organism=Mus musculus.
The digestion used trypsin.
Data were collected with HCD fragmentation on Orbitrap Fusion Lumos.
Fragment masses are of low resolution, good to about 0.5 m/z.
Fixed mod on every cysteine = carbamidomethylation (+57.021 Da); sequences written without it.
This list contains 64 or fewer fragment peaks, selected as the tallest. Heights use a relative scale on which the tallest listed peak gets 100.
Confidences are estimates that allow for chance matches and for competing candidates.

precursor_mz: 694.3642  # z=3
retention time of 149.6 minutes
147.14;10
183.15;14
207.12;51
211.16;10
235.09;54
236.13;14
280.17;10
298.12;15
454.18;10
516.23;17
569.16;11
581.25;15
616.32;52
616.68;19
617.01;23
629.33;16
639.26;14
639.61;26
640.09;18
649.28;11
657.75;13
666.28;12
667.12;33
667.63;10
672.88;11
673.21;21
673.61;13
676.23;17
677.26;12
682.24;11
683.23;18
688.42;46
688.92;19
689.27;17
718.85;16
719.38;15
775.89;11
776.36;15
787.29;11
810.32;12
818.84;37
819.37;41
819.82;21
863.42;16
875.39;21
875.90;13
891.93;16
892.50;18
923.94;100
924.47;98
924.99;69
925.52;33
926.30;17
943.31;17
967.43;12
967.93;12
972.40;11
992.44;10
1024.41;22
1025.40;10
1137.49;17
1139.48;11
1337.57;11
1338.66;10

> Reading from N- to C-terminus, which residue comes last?
Lysine, K.

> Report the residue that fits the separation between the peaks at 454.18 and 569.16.
The separation is 114.98, consistent with aspartate (D) at residue mass 115.03.

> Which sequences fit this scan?
M(+15.99)SPLSIVTVLVDKIDM(+15.99)CK [firm, 99%]

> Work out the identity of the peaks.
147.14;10 y1
183.15;14 unknown
207.12;51 a2
211.16;10 unknown
235.09;54 b2
236.13;14 unknown
280.17;10 unknown
298.12;15 unknown
454.18;10 y3
516.23;17 unknown
569.16;11 y4
581.25;15 unknown
616.32;52 y16 3+
616.68;19 unknown
617.01;23 unknown
629.33;16 unknown
639.26;14 unknown
639.61;26 unknown
640.09;18 unknown
649.28;11 unknown
657.75;13 unknown
666.28;12 unknown
667.12;33 unknown
667.63;10 unknown
672.88;11 unknown
673.21;21 unknown
673.61;13 unknown
676.23;17 unknown
677.26;12 unknown
682.24;11 y5
683.23;18 unknown
688.42;46 parent-H2O 3+
688.92;19 unknown
689.27;17 unknown
718.85;16 y12 2+
719.38;15 unknown
775.89;11 y13 2+
776.36;15 unknown
787.29;11 unknown
810.32;12 y6
818.84;37 unknown
819.37;41 y14 2+
819.82;21 unknown
863.42;16 unknown
875.39;21 y15 2+
875.90;13 unknown
891.93;16 unknown
892.50;18 unknown
923.94;100 y16 2+
924.47;98 unknown
924.99;69 unknown
925.52;33 unknown
926.30;17 unknown
943.31;17 unknown
967.43;12 y17 2+
967.93;12 unknown
972.40;11 unknown
992.44;10 unknown
1024.41;22 y8
1025.40;10 y8 iso1
1137.49;17 y9
1139.48;11 unknown
1337.57;11 y11
1338.66;10 y11 iso1

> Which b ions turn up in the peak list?
b2.

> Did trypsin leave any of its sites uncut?
1 left uncut: after K13.